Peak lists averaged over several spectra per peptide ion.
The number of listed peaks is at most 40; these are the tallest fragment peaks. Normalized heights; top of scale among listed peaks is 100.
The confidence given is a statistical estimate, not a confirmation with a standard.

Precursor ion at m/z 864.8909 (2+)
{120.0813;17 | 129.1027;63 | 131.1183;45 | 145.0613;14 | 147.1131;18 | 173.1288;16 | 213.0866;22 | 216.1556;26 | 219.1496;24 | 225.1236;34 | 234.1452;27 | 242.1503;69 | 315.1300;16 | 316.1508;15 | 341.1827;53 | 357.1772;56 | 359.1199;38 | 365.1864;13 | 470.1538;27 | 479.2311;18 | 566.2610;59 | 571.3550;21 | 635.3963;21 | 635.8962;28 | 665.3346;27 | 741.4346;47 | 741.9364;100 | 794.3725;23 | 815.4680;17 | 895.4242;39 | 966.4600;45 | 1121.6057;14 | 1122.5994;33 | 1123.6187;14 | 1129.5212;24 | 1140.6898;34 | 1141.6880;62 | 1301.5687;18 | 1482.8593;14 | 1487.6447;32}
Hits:
- IQDAD[+57.0215]YATEVSNMSK [secure, 99%]
Monoisotopic mass: 1727.7672 Da | Backbone bonds with an ion: 13 of 14 | Source protein: Flagellin (fliC, P04949) | Location: 456-470 | Order not fixed by the main ion series: I1-Q2
Peaks accounted for: 147.1131 (y1), 234.1452 (y2), 365.1864 (y3), 479.2311 (y4), 566.2610 (y5), 665.3346 (y6), 794.3725 (y7), 895.4242 (y8), 966.4600 (y9), 1129.5212 (y10), 1301.5687 (y11), 1487.6447 (y13), 242.1503 (b2), 357.1772 (b3), 129.1027 (y1-H2O), 225.1236 (b2-NH3), 315.1300 (int(QDA)), 316.1508 (int(EVS)), 359.1199 (int(DAD[+57.0215]))

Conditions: Material from Escherichia coli was analysed. The experiment used HCD for fragmentation.